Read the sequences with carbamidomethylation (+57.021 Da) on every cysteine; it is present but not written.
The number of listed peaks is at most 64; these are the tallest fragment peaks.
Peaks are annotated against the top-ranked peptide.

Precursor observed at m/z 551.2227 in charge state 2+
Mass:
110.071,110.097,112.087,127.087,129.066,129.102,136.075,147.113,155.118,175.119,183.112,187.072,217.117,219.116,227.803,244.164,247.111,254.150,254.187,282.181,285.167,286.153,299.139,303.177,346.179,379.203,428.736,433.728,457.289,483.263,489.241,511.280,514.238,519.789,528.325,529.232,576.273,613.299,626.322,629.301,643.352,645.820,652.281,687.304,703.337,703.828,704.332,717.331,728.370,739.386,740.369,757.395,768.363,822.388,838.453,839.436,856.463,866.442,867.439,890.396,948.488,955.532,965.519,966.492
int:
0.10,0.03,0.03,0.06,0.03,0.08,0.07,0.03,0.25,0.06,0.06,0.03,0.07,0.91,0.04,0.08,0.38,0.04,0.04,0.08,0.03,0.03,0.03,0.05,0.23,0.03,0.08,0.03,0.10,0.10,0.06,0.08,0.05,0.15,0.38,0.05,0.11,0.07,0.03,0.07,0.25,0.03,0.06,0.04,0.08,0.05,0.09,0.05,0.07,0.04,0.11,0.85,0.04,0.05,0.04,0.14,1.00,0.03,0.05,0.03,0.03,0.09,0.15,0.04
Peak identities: none made
Interpretation: no reliable match

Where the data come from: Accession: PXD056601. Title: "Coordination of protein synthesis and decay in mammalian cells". The specimen is from Mus musculus. For digestion, trypsin was used. Mass spectrometer: Orbitrap Exploris 480. Fragmentation method: HCD.